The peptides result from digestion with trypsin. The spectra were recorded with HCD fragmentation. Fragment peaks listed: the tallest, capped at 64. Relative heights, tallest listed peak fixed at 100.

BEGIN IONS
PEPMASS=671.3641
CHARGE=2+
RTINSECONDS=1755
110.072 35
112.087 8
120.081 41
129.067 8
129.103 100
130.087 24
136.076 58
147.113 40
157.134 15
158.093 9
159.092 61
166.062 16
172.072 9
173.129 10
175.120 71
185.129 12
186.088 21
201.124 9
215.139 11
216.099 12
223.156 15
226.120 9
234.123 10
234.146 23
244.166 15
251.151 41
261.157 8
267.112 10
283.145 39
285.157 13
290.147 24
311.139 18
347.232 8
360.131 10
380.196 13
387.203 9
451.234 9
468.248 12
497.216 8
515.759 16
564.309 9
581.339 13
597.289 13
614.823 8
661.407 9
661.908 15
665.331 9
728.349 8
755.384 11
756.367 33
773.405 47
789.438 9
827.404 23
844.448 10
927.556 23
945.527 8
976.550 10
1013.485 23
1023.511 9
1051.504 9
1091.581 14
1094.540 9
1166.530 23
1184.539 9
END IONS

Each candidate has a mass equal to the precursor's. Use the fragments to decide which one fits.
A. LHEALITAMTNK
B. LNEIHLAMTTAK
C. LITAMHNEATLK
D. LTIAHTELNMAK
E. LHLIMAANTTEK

Option A.

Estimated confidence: firm
Marked peaks: 147.11 y(1), 261.16 y(2), 665.33 y(6), 1091.58 y(10), 614.82 y(11)^2, 251.15 b(2), 380.20 b(3), 451.23 b(4), 129.10 y(1)-18, 130.09 y(1)-17, 223.16 a(2), 110.07 Imm-H